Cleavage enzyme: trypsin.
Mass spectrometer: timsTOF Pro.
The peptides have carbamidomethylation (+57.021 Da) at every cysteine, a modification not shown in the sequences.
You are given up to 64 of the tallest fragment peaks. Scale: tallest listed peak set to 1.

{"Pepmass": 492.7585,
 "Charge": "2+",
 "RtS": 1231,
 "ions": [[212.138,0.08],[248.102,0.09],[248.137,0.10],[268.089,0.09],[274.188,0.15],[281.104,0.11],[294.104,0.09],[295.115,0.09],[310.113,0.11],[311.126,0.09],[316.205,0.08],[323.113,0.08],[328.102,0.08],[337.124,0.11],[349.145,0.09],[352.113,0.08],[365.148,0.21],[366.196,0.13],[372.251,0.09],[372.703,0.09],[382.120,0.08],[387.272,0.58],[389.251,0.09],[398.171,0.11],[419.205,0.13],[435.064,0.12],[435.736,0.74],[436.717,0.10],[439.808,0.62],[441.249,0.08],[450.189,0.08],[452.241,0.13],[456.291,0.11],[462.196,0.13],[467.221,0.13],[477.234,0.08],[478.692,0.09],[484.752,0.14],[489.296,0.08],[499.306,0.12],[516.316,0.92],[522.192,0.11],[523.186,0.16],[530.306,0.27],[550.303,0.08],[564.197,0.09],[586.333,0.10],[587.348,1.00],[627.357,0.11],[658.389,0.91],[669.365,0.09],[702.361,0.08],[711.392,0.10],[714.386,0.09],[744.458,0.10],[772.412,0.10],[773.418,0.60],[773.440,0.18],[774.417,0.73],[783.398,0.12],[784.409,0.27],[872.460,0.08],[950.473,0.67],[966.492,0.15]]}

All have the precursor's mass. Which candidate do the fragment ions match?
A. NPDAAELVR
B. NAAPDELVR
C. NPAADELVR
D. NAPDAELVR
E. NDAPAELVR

Option A: NPDAAELVR. Matched b and y ions by option: 8 for A, 4 for B, 5 for C, 6 for D and 6 for E.

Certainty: firm, 99%
Ions assigned: 274.188: y2+, 387.272: y3+, 398.171: b4+, 435.736: y8++, 516.316: y4+, 587.348: y5+, 658.389: y6+, 773.418: y7+